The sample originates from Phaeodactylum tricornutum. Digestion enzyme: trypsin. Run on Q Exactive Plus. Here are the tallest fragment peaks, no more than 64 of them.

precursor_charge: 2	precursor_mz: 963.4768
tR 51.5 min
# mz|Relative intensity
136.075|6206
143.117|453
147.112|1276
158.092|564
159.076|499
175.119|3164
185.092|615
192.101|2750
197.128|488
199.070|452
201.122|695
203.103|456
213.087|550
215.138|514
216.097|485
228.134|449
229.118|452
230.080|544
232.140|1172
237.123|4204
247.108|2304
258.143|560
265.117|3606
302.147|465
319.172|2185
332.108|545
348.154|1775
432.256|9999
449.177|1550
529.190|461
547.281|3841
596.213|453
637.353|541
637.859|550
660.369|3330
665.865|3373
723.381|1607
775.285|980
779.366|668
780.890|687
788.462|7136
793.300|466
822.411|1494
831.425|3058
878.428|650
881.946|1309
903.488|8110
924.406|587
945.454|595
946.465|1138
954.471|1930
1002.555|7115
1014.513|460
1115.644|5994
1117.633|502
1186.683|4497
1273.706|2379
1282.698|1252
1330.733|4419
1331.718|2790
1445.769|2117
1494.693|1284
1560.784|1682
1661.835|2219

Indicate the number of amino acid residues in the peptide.
Number of residues: 18.

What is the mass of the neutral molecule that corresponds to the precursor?
1924.939 Da [(m/z − 1.00728) × 2].

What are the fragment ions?
432.256,y4
903.488,y8
788.462,y7
1002.555,y9
136.075,immonium Y
1115.644,y10
1186.683,y11
1330.733,y13
237.123,a2
547.281,y5
265.117,b2
665.865,y13 2+
660.369,y6
175.119,y1
831.425,y16 2+
1273.706,y12
247.108,b2-H2O
1661.835,y16
319.172,y3
1445.769,y14
954.471,p-H2O 2+
348.154,b3-H2O
1560.784,y15
723.381,y14 2+
822.411,y16-H2O 2+
881.946,y17 2+
1494.693,b14
232.140,y2
201.122,internal-LS
780.890,y15 2+
185.092,internal-TT-H2O
158.092,y1-NH3
258.143,internal-LSG
637.859,y12 2+ iso1
332.108,internal-TDD
637.353,y12 2+
159.076,internal-SA
216.097,internal-GSA
793.300,b8-H2O
302.147,y3-NH3
203.103,internal-TT
596.213,b5
229.118,internal-LD

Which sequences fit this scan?
YTTDDGSALVDKLDLSGR
Conf.: 99%
Alternatives: n/a

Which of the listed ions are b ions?
b2, b5 and b14.